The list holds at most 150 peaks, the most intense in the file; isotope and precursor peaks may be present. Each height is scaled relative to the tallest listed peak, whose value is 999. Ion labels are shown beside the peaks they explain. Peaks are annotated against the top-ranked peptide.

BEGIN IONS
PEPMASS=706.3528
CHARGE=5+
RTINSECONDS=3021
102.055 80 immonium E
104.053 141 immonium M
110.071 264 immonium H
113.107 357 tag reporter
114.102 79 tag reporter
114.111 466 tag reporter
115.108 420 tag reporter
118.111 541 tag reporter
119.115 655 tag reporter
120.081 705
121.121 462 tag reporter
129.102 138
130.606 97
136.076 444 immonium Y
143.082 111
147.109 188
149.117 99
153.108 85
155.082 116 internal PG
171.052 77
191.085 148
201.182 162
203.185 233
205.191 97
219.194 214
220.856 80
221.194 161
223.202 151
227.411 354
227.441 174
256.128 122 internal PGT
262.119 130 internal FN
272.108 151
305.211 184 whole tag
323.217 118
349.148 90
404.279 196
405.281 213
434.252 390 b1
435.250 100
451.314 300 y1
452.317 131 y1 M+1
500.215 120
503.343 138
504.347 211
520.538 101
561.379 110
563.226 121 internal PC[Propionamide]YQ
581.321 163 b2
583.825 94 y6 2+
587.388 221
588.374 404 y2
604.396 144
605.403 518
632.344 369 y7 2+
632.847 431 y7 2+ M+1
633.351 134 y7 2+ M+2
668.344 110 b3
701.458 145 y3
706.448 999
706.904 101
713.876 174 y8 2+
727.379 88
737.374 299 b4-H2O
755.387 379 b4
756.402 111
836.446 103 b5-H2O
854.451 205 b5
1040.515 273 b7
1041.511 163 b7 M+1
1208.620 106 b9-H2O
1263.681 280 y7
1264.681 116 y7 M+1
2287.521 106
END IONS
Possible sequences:
1. [iTRAQ8plex]-EFSSVEGVSMEPGTFNVYPC[Propionamide]YQLHK[iTRAQ8plex] 70%
2. none of these 30%
Observed mass: 3526.728 Da

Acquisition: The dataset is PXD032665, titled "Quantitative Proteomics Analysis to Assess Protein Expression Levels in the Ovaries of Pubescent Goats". The sample was taken from Capra hircus. Sample conditions: strain: Anhui white goat; material: ovary; itraq mix: prepubertal and pubertal ovaries. Digestion: trypsin. The instrument was Q Exactive HF.